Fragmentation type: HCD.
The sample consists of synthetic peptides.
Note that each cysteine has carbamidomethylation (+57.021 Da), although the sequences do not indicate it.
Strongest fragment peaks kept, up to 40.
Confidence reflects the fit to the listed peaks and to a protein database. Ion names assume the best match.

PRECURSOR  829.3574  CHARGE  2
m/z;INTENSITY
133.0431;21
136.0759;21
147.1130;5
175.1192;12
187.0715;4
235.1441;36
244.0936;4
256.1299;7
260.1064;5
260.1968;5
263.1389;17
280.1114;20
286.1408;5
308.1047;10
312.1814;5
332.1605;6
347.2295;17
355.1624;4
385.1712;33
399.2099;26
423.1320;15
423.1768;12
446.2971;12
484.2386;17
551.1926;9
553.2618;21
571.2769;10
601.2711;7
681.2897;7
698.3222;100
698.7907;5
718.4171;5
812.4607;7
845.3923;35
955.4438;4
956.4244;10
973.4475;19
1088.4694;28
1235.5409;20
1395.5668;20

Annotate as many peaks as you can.
  698.3222 y6
  235.1441 a2
  845.3923 y7
  1088.4694 y9
  399.2099 y3
  136.0759 immonium Y
  133.0431 immonium C(cam)
  1395.5668 y11
  1235.5409 y10
  280.1114 int. CF-CO
  973.4475 y8
  263.1389 b2
  423.1320 int. CFD
  175.1192 y1
  423.1768 b3
  956.4244 y8-NH3
  308.1047 int. CF
  551.1926 int. CFDQ
  681.2897 y6-NH3
  601.2711 y5
  332.1605 int. FPS
  312.1814 y2
  260.1064 int. VC
  955.4438 y8-H2O
  244.0936 int. DQ

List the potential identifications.
YVCFDQFPSDSHR
How sure: very high

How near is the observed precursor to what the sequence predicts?
Taking 829.3568 as the calculated m/z, the error equals +0.7 ppm.

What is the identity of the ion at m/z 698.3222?
The ion y6 gives the peak at m/z 698.3222; it corresponds to the last 6 residues (PSDSHR), charge 1+.